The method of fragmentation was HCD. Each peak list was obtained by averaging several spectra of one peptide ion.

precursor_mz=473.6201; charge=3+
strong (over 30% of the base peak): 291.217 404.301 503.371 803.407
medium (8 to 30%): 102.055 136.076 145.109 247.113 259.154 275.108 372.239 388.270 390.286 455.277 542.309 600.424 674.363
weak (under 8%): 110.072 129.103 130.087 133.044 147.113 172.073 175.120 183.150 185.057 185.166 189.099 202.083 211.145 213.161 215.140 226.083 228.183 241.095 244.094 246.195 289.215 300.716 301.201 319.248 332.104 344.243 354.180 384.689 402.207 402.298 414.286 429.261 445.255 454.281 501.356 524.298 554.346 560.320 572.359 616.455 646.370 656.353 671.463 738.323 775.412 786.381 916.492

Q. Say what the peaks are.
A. [(291.217, "y1 +K(+144.10)"), (404.301, "y2 +L"), (503.371, "y3 +V"), (616.455, "y4 +L"), (259.154, "b1 +(+144.10)-N"), (372.239, "b2 +I"), (560.320, "b4 +TS"), (674.363, "b5 +N"), (803.407, "b6 +E"), (916.492, "b7 +L"), (455.277, "b3-18"), (542.309, "b4-18"), (656.353, "b5-18"), (786.381, "b6-17"), (344.243, "a2"), (646.370, "a5"), (775.412, "a6"), (185.166, "int LV-28"), (202.083, "int SN"), (213.161, "int LV"), (215.140, "int IT"), (226.083, "int NE-18"), (244.094, "int NE"), (102.055, "immonium E"), (145.109, "cleaved tag")]

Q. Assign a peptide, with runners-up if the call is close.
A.
#1 (+144.10)-NITSNELVLK(+144.10), probability 99%

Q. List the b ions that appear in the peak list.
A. b1, b2, b4, b5, b6 and b7.

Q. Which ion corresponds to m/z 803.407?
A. Assignment for m/z 803.407: b6, i.e. the first 6 residues (NITSNE), charge 1+.